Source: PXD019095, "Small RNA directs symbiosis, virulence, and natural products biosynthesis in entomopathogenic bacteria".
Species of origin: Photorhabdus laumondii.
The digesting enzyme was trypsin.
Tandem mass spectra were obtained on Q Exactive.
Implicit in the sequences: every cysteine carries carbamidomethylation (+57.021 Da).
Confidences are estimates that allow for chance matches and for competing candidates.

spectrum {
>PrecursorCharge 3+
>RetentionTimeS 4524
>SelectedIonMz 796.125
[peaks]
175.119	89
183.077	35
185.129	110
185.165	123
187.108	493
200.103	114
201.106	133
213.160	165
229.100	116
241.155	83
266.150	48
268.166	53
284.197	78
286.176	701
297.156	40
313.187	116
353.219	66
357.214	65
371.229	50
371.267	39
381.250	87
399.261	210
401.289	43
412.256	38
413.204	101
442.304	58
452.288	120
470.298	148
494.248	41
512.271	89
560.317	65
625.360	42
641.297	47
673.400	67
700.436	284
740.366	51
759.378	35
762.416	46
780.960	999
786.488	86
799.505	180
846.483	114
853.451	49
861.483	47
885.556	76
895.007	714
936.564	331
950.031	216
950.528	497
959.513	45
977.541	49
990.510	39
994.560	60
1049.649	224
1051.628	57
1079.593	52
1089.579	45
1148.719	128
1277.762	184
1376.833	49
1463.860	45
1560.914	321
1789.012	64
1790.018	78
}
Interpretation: SVVLAQPMPSVEVLHVGLEILR
Estimated probability: 99%
Other candidates: none found
Calculated mass: 2385.3454 Da | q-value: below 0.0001 | Organism: Photorhabdus laumondii | Residues whose order the peaks leave open: S1-V2, G17-E19
Ions assigned:
175.119 → y1
185.129 → internal-LA
185.165 → internal-VL-CO
187.108 → b2
200.103 → internal-AQ
201.106 → internal-PM-CO
213.160 → internal-VL
229.100 → internal-PM
268.166 → b3-H2O
284.197 → internal-VLA
286.176 → b3
297.156 → internal-AQP
313.187 → internal-LAQ
371.267 → a4
381.250 → b4-H2O
399.261 → b4
401.289 → y3
412.256 → internal-VLAQ
413.204 → internal-PSVE
442.304 → a5
452.288 → b5-H2O
470.298 → b5
512.271 → internal-PSVEV
625.360 → internal-PSVEVL
641.297 → internal-PMPSVE
700.436 → y6
780.960 → y14^2
799.505 → y7
846.483 → y15^2
895.007 → y16^2
936.564 → y8
950.031 → y17-H2O^2
950.528 → y17-NH3^2
994.560 → y18^2
1049.649 → y9
1148.719 → y10
1277.762 → y11
1376.833 → y12
1463.860 → y13
1560.914 → y14
1789.012 → y16
1790.018 → y16 M+1